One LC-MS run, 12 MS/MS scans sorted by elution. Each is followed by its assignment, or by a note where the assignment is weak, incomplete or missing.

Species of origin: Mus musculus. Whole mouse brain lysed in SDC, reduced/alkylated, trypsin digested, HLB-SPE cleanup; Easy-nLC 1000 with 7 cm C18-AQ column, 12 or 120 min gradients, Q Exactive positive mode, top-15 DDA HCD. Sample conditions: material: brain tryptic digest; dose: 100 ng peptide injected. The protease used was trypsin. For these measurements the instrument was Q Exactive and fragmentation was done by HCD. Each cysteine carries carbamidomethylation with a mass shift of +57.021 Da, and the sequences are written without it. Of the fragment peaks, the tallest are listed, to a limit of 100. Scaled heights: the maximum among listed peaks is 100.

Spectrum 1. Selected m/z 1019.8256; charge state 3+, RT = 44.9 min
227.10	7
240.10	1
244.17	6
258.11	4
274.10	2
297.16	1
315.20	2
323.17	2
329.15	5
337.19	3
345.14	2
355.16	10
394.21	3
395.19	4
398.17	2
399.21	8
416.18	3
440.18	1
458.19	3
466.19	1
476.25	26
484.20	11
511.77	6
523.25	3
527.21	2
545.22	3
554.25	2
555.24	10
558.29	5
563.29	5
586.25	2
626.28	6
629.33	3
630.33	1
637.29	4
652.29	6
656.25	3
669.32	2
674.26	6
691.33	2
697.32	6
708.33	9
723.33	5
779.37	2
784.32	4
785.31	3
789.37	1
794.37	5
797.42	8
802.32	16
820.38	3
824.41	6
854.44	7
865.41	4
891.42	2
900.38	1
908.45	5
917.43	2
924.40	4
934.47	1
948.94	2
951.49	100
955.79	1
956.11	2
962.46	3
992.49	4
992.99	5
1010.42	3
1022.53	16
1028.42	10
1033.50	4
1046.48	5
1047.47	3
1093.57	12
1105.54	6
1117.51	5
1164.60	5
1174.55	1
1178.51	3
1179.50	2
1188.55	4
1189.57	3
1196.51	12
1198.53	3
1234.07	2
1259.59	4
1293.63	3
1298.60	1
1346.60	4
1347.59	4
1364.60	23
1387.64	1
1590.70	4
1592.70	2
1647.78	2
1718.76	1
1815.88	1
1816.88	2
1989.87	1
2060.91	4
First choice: none found

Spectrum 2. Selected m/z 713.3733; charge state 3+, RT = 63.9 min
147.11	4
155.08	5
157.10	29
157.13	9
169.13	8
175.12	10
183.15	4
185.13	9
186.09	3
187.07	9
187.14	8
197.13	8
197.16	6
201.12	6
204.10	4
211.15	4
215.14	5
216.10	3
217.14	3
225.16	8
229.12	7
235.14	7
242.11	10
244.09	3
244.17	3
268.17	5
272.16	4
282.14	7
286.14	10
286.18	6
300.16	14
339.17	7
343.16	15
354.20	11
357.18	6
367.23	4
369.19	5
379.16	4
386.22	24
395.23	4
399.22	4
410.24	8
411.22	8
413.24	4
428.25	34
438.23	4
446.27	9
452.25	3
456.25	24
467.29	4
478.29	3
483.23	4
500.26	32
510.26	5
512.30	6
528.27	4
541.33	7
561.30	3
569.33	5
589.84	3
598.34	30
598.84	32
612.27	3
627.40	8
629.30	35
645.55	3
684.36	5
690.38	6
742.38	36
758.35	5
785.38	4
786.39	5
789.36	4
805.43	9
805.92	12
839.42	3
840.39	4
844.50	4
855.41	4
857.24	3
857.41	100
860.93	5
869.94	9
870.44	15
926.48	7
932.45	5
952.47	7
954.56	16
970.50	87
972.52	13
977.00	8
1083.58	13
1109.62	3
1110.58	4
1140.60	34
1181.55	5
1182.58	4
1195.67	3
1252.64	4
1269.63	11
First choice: LATLETEAAQHQAVIDGLTR as its M+1 isotope
ID confidence: likely, 70%
Runners-up: another sequence or form [long shot, 30%]
Fragment annotation: {"y16²⁺ 13C": 870.44, "y1": 175.12, "b2": 185.13, "y15²⁺": 805.43, "y16²⁺": 869.94, "y4": 446.27, "a2": 157.13, "y18²⁺": 977.00, "y17²⁺": 926.48, "b3": 286.18, "y13²⁺": 690.38, "b3-H2O": 268.17, "y16-H2O²⁺": 860.93, "y8": 844.50, "y10": 1109.62, "y5": 561.30}

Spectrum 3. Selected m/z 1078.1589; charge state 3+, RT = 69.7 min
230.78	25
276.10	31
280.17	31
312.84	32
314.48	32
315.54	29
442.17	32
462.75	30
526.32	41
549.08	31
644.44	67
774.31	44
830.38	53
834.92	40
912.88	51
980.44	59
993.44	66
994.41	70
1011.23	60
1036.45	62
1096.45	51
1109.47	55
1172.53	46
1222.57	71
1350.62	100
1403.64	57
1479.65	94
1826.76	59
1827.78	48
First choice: SHVDEAGEAEAAASEQGLEGALECSDETLQK as its M+1 isotope
ID confidence: toss-up, 60%
Runners-up: another sequence or form [toss-up, 40%]
Fragment annotation: {"y12": 1350.62, "y13": 1479.65, "y10": 1222.57, "y8": 980.44, "y9": 1109.47, "b11": 1096.45}

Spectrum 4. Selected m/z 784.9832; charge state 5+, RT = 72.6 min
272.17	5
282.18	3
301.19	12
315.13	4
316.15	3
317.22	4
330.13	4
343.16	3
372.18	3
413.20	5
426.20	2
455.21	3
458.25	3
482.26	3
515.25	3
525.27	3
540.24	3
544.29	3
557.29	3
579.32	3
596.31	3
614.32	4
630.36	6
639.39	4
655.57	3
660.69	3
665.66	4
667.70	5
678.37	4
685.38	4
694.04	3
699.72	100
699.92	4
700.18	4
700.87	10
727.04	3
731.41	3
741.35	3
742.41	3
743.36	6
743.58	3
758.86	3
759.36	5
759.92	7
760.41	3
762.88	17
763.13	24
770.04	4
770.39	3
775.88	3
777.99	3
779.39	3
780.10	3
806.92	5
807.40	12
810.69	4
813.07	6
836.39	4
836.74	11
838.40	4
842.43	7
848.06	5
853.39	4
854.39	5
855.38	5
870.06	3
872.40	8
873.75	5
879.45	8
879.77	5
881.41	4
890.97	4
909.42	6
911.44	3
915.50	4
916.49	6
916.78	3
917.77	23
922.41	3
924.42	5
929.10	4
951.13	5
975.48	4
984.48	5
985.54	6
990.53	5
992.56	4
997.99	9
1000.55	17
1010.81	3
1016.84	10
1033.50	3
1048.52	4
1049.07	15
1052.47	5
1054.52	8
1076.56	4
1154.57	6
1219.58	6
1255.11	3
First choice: VTVDQAEEPTVDQAEEAISSHAPDLKEN(deam)GIDTEKPR as its M+1 isotope
ID confidence: very likely, 90%
Runners-up: none close
Fragment annotation: {"y25³⁺": 917.77, "y23³⁺": 836.74, "y12²⁺": 700.87, "y28³⁺": 1016.84, "y18²⁺": 997.99, "b8": 872.40, "y24³⁺": 879.45, "y19²⁺": 1054.52, "y15²⁺": 842.43, "y22³⁺": 813.07, "b7": 743.36, "y5": 630.36, "y21²⁺": 1154.57, "b10-H2O": 1052.47, "b8-NH3": 855.38, "b8-H2O": 854.39, "y14²⁺": 806.92, "int PTVD": 413.20, "y27³⁺": 984.48, "y2": 272.17, "int AEE": 330.13, "y8": 915.50, "y18³⁺": 665.66, "b6": 614.32, "y21³⁺": 770.04, "int DQA": 315.13, "b5-H2O": 525.27, "int VDQ": 343.16, "y20³⁺": 727.04, "b6-H2O": 596.31, "int TVD": 316.15, "y8²⁺": 458.25, "b3-H2O": 282.18}

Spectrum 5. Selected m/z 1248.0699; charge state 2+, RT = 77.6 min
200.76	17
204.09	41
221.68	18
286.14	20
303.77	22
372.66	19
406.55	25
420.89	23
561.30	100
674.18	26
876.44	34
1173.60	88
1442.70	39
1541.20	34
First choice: DAVSQALDGYNGTIM(ox)CYGQTGAGK as its M+2 isotope
ID confidence: toss-up, 40%
Runners-up: DAVSQALDGYN(deam)GTIM(ox)CYGQTGAGK as its M+1 isotope [long shot, 10%]; another sequence or form [toss-up, 50%]
The 1 Da shift has two readings: isotope or deamidation.
Fragment annotation, assuming the first: {"y6": 561.30, "b3": 286.14}

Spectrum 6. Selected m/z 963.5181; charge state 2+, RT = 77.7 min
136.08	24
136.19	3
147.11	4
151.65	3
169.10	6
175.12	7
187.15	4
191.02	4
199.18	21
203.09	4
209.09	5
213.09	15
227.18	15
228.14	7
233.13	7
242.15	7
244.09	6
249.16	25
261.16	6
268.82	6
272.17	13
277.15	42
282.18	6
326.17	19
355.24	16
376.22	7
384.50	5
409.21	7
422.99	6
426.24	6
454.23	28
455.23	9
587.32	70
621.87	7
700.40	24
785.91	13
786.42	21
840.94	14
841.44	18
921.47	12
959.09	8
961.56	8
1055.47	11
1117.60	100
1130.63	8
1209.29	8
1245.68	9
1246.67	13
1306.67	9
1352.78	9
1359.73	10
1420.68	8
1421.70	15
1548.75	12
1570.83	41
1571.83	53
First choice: LLQPDLQ(deam)PVSASQLYPR
ID confidence: very likely, 95%
Runners-up: none close
Fragment annotation: {"y10": 1117.60, "y14": 1571.83, "int LQPD": 454.23, "imm Y": 136.08, "y14²⁺": 786.42, "a2": 199.18, "int PDL": 326.17, "y15-H2O²⁺": 841.44, "b3": 355.24, "b2": 227.18, "y11": 1246.67, "y2": 272.17, "y8": 921.47, "y12": 1359.73, "y1": 175.12}

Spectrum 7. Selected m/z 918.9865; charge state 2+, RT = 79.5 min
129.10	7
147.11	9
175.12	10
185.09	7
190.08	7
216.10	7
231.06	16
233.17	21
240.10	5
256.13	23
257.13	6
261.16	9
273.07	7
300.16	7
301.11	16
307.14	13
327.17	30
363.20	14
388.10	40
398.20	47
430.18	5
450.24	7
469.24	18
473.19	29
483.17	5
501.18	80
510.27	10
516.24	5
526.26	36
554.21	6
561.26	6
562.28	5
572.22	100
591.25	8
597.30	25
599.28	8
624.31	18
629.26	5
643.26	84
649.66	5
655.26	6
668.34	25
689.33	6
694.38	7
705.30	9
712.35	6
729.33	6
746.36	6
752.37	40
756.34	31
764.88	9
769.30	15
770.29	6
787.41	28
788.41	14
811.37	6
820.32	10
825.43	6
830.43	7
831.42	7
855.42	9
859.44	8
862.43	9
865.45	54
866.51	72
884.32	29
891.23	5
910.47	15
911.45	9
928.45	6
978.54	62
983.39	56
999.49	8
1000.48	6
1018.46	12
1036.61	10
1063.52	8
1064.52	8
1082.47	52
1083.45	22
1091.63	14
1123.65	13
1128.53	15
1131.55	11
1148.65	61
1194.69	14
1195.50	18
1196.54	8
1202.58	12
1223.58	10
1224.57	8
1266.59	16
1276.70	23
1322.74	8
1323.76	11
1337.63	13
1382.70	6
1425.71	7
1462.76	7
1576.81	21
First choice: LFN(deam)GQQGIIIQNFSTR
ID confidence: likely, 70%
Runners-up: LFNGQ(deam)QGIIIQNFSTR [long shot, 25%]
These differ only in where the modification sits.
Fragment annotation, assuming the first: {"y8": 978.54, "y10": 1148.65, "y7": 865.45, "y6": 752.37, "y11": 1276.70, "a2": 233.17, "y14": 1576.81, "y5": 624.31, "int N(deam)GQ": 301.11, "precursor-NH3²⁺": 910.47, "y3": 363.20, "y9": 1091.63, "y4": 510.27, "y1": 175.12, "b2": 261.16, "y15²⁺": 862.43, "b8": 859.44, "y12-NH3²⁺": 694.38, "b7": 746.36, "b7-NH3": 729.33, "b6": 689.33, "b5": 561.26}

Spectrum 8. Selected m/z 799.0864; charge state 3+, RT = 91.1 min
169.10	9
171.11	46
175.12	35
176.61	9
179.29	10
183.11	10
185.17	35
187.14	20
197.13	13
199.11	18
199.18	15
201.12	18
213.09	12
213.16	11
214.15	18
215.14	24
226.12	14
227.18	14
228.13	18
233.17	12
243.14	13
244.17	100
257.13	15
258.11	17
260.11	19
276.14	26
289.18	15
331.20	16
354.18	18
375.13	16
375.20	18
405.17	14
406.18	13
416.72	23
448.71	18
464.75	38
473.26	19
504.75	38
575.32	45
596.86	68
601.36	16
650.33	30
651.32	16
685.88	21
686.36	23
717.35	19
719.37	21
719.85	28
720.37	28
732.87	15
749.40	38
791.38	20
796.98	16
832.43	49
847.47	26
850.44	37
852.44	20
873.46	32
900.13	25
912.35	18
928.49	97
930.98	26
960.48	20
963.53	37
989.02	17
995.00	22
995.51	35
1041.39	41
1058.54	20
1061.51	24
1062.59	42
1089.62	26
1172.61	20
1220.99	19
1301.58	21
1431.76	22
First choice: HIGNDIVTIVFQEPGAQPFSPK as its M+1 isotope
ID confidence: toss-up, 55%
Runners-up: HIGNDIVTIVFQ(deam)EPGAQPFSPK [long shot, 30%]; another sequence or form [long shot, 15%]
Fragment annotation, assuming the first: {"y2": 244.17, "y9": 928.49, "b8-H2O": 832.43, "y5": 575.32, "b10": 1062.59, "y9²⁺": 464.75, "b7": 749.40, "b8": 850.44, "b9": 963.53, "b6": 650.33, "y6-NH3": 686.36, "b8-H2O²⁺": 416.72, "b9-H2O²⁺": 473.26, "b7²⁺": 375.20, "int PGAQ": 354.18, "y3": 331.20, "int PGA": 226.12}

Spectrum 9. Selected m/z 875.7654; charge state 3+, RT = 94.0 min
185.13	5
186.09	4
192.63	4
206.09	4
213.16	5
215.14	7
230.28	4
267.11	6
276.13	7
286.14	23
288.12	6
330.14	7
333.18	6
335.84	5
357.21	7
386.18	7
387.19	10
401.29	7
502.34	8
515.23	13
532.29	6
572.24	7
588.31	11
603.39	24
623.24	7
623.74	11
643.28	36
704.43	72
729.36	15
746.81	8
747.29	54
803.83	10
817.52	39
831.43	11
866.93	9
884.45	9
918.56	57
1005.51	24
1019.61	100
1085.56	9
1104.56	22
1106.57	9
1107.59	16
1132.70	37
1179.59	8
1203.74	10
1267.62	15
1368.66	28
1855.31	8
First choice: TFHETLN(deam)CCGSNALTTLTTTILR
ID confidence: toss-up, 60%
Runners-up: TFHETLNCCGSN(deam)ALTTLTTTILR [long shot, 35%]
These differ only in where the modification sits.
Fragment annotation, assuming the first: {"y9": 1019.61, "y6": 704.43, "y8": 918.56, "b13²⁺": 747.29, "y7": 817.52, "y10": 1132.70, "y18²⁺": 1005.51, "y5": 603.39, "b6": 729.36, "b4": 515.23, "b14²⁺": 803.83, "y11": 1203.74, "y4": 502.34, "y3": 401.29, "int TL": 215.14, "b3": 386.18, "int GSNA": 330.14, "int HE": 267.11, "int AL": 185.13, "int NA": 186.09}

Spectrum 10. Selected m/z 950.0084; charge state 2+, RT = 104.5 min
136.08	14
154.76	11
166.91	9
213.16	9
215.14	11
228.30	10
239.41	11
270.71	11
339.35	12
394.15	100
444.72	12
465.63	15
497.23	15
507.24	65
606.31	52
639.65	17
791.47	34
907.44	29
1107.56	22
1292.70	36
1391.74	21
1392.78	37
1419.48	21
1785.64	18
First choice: no peptide assigned

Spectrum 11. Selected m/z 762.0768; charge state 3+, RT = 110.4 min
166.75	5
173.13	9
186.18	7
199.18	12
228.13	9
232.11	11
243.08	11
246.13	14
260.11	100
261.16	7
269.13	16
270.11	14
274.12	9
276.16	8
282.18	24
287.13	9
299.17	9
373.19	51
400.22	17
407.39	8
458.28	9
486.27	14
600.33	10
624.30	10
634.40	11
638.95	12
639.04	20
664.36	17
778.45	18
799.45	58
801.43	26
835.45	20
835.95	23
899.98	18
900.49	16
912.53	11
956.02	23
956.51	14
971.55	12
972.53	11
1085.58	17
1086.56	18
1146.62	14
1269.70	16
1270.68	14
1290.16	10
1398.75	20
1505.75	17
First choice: VCLIQGTIEALN(deam)AVHGFIAEK
ID confidence: toss-up, 55%
Runners-up: VCLIQ(deam)GTIEALNAVHGFIAEK [long shot, 30%]; VCLIQGTIEALNAVHGFIAEK as its M+1 isotope [long shot, 10%]
Fragment annotation, assuming the first: {"b2": 260.11, "b3": 373.19, "y7": 801.43, "y16²⁺": 835.95, "y10": 1086.56, "y17²⁺": 899.98, "y6": 664.36, "b10": 1085.58, "y8": 900.49, "int QGT-H2O": 269.13, "y18²⁺": 956.51, "b4": 486.27, "y12": 1270.68, "y9": 971.55, "a2": 232.11, "y11²⁺": 600.33, "int QGT": 287.13, "int IQG": 299.17, "a4": 458.28, "y2": 276.16}

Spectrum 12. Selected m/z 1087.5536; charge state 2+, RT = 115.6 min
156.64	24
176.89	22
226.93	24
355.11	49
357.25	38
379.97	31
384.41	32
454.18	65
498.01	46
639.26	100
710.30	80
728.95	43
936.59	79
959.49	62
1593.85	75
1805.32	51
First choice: CN(-nh3)PVQGAMYSFPQIQLPLK
ID confidence: long shot, 35%
Runners-up: another sequence or form [likely, 65%]
Fragment annotation: {"b6": 639.26, "b7": 710.30, "y8": 936.59, "b4": 454.18, "b3": 355.11, "y3": 357.25}